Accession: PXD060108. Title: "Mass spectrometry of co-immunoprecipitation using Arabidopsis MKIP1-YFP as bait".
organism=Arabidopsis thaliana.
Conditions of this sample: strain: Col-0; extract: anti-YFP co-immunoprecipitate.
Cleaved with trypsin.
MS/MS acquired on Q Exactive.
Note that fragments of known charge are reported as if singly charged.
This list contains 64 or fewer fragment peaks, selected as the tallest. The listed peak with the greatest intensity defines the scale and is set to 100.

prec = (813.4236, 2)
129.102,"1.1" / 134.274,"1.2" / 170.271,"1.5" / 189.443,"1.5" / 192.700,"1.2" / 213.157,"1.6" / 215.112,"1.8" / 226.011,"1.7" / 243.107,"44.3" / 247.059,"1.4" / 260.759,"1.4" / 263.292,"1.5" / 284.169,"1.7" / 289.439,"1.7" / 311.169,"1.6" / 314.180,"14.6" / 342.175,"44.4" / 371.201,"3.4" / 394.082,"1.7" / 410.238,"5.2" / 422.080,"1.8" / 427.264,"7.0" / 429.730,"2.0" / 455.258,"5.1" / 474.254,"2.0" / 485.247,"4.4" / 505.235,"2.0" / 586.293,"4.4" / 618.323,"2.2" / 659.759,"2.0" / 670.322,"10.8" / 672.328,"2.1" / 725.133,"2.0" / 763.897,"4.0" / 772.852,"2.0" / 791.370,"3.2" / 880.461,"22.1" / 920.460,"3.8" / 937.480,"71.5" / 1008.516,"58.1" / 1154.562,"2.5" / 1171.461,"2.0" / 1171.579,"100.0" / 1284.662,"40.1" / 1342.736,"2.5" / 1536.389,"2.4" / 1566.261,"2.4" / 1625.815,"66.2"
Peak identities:
y2+ +HK	284.169
y3+ +S	371.201
y4+ +N	485.247
y6+ +GQ	670.322
y8+ +PL	880.461
y9+ +G	937.480
y10+ +A	1008.516
y11+ +Y	1171.579
y11++	586.293
y12+ +I	1284.662
b3+ +GGQ	243.107
b4+ +V	342.175
b5+ +I	455.258
b6+ +Y	618.323
y1-H2O+	129.102
y9-NH3+	920.460
y11-NH3+	1154.562
b7-NH3+	672.328
a3+	215.112
a4+	314.180
a5+	427.264
internal VI	213.157
Interpretation: GGQVIYAGPLGQNSHK
Certainty: confident, 99%
Modified residues: none; Molecular formula: C71H112N22O22; Precursor mass error: +0.3 ppm; Matched intensity: 79%; Cleavages seen: 10 of 15; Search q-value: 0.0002; Neutral mass: 1624.833 Da; Order not fixed by the main ion series: G1-Q3, P9-L10, G11-Q12, H15-K16